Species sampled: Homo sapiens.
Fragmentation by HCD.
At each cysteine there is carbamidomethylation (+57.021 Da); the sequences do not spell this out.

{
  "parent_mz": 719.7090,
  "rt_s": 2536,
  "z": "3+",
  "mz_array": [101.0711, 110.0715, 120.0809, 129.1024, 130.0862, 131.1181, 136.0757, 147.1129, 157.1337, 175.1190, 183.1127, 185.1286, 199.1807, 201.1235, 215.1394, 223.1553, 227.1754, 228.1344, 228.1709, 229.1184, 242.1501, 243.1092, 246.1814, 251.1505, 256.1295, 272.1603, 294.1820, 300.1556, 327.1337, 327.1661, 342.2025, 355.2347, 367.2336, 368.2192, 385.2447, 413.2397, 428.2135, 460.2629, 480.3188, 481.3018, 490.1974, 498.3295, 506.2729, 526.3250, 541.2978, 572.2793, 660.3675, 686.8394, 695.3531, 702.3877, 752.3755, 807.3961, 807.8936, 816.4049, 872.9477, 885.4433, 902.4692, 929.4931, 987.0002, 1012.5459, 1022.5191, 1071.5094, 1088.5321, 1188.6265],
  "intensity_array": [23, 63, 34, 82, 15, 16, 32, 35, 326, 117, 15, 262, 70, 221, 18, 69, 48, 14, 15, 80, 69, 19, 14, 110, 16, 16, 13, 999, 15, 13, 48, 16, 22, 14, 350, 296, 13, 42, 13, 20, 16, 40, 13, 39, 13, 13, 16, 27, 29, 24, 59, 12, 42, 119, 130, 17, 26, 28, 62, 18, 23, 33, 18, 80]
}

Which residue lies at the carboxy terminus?
Arginine, R.

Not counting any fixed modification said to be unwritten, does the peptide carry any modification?
No, none to report.

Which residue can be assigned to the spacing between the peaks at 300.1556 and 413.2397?
Observed 113.0841, residue mass 113.0841, matched to leucine or isoleucine (L/I).

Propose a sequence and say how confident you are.
LADIIQNSTLGEAEIERER
Est. probability: 0.99

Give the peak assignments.
101.0711: imm Q, 157.1337: a(2), 175.1190: y(1), 185.1286: b(2), 199.1807: II-CO internal, 201.1235: DI-CO internal, 215.1394: TL internal, 227.1754: II internal, 229.1184: DI internal, 242.1501: IQ internal, 243.1092: QN internal, 272.1603: a(3), 300.1556: b(3), 342.2025: DII internal, 355.2347: IIQ internal, 385.2447: a(4), 413.2397: b(4), 460.2629: y(3), 498.3295: a(5), 526.3250: b(5), 572.2793: y(4)-NH3, 686.8394: y(12)-NH3 2+, 695.3531: y(12) 2+, 702.3877: y(5), 752.3755: y(13) 2+, 807.3961: y(14)-H2O 2+, 807.8936: y(14)-NH3 2+, 816.4049: y(14) 2+, 872.9477: y(15) 2+, 885.4433: y(7)-NH3, 902.4692: y(7), 929.4931: y(16) 2+, 987.0002: y(17) 2+, 1022.5191: y(18) 2+, 1071.5094: y(9)-NH3, 1088.5321: y(9)

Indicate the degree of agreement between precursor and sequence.
Computed m/z 719.7097, giving -1.0 ppm error.

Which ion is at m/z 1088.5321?
The peak at m/z 1088.5321 is y(9): the last 9 residues (GEAEIERER), charge 1+.

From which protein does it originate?
Mitochondrial-processing peptidase subunit beta (PMPCB, O75439), residues 157 to 175.